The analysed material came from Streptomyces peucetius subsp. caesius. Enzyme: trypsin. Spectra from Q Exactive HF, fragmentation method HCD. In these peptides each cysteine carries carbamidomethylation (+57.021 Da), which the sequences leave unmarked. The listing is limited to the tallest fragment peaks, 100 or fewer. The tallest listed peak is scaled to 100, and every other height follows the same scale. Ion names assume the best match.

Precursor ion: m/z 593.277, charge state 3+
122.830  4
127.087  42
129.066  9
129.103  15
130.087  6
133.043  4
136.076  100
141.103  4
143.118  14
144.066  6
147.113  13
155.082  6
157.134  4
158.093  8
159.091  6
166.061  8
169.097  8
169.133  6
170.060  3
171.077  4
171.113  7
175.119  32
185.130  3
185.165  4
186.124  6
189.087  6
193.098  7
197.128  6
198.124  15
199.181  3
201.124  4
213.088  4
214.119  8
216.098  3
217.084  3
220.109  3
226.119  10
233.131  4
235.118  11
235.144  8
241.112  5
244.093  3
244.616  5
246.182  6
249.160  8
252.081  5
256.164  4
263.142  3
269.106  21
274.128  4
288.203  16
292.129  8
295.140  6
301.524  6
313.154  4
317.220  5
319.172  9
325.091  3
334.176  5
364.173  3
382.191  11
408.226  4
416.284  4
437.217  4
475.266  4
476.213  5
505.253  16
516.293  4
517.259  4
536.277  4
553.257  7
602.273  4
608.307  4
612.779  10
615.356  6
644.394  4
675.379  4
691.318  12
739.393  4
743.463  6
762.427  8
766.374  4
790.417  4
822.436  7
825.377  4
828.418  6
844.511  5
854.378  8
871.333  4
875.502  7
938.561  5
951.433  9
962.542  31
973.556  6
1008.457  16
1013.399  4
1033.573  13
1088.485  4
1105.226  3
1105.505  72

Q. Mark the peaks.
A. 175.119: y(1), 319.172: y(3), 505.253: y(4), 691.318: y(6), 854.378: y(7), 951.433: y(8), 476.213: y(8)²⁺, 1008.457: y(9), 1105.505: y(10), 553.257: y(10)²⁺, 825.377: y(14)²⁺, 129.066: b(2), 292.129: b(3), 158.093: y(1)-NH3, 244.616: y(4)-NH3²⁺, 1088.485: y(10)-NH3, 612.779: y(11)-H2O²⁺, 334.176: int(GYL), 382.191: int(LMH), 136.076: imm Y, 159.091: imm W

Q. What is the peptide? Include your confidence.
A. AGYLMHPGPYGEWGSR
Probability: 99%
Probably mixed in: VNETVDIVGIK, charge 2, m/z 593.84; its peaks: 147.113: y(1), 214.119: b(2), 317.220: y(3), 416.284: y(4), 644.394: y(6), 743.463: y(7), 844.511: y(8), 973.556: y(9)